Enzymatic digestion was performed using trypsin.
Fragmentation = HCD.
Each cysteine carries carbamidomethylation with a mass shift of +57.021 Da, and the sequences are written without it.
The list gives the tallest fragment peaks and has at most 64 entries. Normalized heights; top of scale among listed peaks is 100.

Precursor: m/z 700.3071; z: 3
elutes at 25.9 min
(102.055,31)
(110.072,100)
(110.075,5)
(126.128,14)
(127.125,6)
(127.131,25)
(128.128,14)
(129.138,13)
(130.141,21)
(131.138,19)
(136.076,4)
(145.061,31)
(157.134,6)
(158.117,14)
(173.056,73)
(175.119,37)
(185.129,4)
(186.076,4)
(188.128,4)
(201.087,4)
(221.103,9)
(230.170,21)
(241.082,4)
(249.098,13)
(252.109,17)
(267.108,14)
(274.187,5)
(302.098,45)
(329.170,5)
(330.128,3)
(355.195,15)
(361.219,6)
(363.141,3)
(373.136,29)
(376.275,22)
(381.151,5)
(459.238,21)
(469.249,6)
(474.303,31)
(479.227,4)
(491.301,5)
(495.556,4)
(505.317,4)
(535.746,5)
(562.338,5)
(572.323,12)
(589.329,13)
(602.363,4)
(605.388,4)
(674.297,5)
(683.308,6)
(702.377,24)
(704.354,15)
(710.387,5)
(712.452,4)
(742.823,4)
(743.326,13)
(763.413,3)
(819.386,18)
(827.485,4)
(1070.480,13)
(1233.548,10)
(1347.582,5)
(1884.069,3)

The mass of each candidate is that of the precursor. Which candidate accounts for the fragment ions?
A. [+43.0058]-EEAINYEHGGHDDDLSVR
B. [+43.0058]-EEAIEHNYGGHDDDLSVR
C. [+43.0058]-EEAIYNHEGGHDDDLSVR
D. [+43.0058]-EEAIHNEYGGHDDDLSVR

Option: B; peptide: [+43.0058]-EEAIEHNYGGHDDDLSVR. b and y ions matched in the spectrum: 12 for A, 16 for B, 12 for C and 13 for D.

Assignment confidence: 99%
What each peak is: 110.072 (imm H) | 173.056 (b1) | 302.098 (b2) | 175.119 (y1) | 102.055 (imm E) | 474.303 (y4) | 145.061 (a1) | 373.136 (b3) | 819.386 (y7) | 252.109 (int(HN)) | 704.354 (y6) | 267.108 (int(EH)) | 589.329 (y5) | 249.098 (int(EH-H2O)) | 1070.480 (y10) | 1233.548 (y11) | 157.134 (int(AI-CO)) | 361.219 (y3) | 381.151 (int(EHN)) | 535.746 (y10++) | 674.297 (y12++) | 274.187 (y2) | 1347.582 (y12) | 185.129 (int(AI)) | 136.076 (imm Y) | 201.087 (int(EA)) | 742.823 (y13++) | 363.141 (int(EHN-H2O))